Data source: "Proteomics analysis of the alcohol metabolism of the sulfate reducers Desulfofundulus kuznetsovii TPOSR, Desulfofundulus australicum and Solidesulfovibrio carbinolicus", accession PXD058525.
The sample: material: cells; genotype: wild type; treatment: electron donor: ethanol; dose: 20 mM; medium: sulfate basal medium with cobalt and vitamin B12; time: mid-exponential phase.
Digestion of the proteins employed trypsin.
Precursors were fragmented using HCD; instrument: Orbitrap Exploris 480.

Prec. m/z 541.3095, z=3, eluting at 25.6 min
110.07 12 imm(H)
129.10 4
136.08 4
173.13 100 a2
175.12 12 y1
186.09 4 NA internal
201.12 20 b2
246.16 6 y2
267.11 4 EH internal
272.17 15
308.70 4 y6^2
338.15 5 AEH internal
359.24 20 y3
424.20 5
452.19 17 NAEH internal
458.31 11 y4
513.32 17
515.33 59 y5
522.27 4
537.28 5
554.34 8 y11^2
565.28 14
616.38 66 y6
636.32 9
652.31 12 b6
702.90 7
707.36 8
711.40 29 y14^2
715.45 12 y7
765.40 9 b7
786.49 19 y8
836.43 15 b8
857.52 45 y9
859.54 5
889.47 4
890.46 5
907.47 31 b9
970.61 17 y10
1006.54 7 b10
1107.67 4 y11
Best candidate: SLNAEHIAAVTGVIAR [very high, 99%]
Elemental formula: C70H120N22O22
Explained intensity: 84%
Backbone bonds with an ion: 12 of 15
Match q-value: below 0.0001
Measured neutral mass: 1620.907 Da
Order not shown by the fragments: S1-L2, N3-E5